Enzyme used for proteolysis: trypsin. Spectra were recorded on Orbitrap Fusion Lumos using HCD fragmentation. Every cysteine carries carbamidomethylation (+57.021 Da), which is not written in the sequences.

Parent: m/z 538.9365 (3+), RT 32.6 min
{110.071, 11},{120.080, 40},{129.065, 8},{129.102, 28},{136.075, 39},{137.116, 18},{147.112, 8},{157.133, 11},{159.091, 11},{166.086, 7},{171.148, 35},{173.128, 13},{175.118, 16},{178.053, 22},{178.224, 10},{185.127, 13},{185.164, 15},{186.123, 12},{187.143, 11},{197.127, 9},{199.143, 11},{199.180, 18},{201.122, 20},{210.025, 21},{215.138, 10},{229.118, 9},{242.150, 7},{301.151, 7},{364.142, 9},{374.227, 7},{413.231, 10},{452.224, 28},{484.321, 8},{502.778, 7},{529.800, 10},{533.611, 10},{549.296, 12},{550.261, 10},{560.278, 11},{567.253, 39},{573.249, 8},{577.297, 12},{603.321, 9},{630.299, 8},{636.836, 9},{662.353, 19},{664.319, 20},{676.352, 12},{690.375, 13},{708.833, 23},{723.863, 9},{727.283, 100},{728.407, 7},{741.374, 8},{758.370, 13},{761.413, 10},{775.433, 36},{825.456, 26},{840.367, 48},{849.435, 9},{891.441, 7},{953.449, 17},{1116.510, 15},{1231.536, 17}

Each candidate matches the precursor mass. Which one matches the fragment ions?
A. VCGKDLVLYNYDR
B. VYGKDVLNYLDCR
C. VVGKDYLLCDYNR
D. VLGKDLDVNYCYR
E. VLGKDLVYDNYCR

C = VVGKDYLLCDYNR.

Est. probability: 99%
Peaks accounted for: 136.075 Y immonium; 171.148 a2; 175.118 y1; 186.123 internal GK; 199.143 b2; 301.151 internal GKD; 364.142 y5++; 452.224 y3; 567.253 y4; 662.353 b6; 708.833 y11++; 727.283 y5; 758.370 y12++; 775.433 b7; 840.367 y6; 953.449 y7; 1116.510 y8; 1231.536 y9